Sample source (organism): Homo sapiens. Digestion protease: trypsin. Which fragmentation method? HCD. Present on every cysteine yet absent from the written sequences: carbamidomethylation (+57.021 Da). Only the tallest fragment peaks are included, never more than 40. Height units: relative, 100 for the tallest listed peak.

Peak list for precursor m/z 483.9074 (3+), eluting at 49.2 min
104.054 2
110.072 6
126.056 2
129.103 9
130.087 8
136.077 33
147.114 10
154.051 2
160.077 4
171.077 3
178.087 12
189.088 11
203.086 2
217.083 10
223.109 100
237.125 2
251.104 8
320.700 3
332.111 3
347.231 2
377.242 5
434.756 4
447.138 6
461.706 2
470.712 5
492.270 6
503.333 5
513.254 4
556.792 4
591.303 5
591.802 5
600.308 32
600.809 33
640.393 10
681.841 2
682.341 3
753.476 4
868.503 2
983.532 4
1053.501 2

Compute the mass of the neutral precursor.
It comes to 1448.700 Da, via (m/z − 1.00728) × 3.

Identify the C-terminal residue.
Lysine (K)

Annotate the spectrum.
{"y1+ +K": 147.114, "y3+ +SI": 347.231, "y4+ +R": 503.333, "y5+ +H": 640.393, "y5++": 320.700, "y6+ +I": 753.476, "y6++": 377.242, "y7+ +D": 868.503, "y7++": 434.756, "y8+ +D": 983.532, "y8++": 492.270, "y9++ +E": 556.792, "y10++ +S": 600.308, "y11++ +Y": 681.841, "b2+ +SY": 251.104, "y1-H2O+": 129.103, "y1-NH3+": 130.087, "y10-H2O++": 591.303, "a2+": 223.109, "int. SE-CO": 189.088, "int. SE": 217.083, "int. SED": 332.111, "int. SEDD": 447.138, "immonium H": 110.072, "immonium Y": 136.077, "y10-H2O++ isotope": 591.802, "y10++ isotope": 600.809, "y11++ isotope": 682.341}

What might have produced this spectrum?
SYSEDDIHRSIK
Match confidence: near certain, 99%

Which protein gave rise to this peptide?
YTH domain-containing family protein 1 (YTHDF1, Q9BYJ9), residues 396 to 407 (not unique: other genes encoding it, 2).